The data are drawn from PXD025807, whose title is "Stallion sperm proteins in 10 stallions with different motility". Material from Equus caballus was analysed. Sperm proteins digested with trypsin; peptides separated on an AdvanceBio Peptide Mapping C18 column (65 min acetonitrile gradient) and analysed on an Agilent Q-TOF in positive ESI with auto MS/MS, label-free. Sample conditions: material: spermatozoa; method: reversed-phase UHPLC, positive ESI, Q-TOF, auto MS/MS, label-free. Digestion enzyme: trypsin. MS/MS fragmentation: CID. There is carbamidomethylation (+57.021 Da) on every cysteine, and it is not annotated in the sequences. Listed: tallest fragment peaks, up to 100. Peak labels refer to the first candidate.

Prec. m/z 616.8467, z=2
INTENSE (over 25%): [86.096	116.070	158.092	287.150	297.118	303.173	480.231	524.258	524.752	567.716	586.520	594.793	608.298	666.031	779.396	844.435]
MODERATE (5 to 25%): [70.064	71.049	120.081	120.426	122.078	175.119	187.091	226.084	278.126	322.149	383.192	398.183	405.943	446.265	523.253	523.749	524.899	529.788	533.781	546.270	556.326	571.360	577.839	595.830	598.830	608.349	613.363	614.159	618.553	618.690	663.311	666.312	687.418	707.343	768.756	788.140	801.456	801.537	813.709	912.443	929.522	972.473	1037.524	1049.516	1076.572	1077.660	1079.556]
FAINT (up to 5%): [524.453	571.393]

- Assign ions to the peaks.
  175.119 [y1 +R], 446.265 [y4 +GTL], 687.418 [y6 +LQ], 801.456 [y7 +N], 929.522 [y8 +Q], 546.270 [b4], 844.435 [b7 +LQG], 529.788 [b9++ +TL], 158.092 [y1-NH3], 556.326 [y5-H2O], 287.150 [b2-NH3], 86.096 [immonium L/I], 120.081 [immonium F]

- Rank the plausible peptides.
  FRQNLQGTLR
Match confidence: high
Alternatives: none found

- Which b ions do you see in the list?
  b4, b7 and b9.

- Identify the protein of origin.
  Acrosin (ACR, F6ZRT9), residues 33 to 42.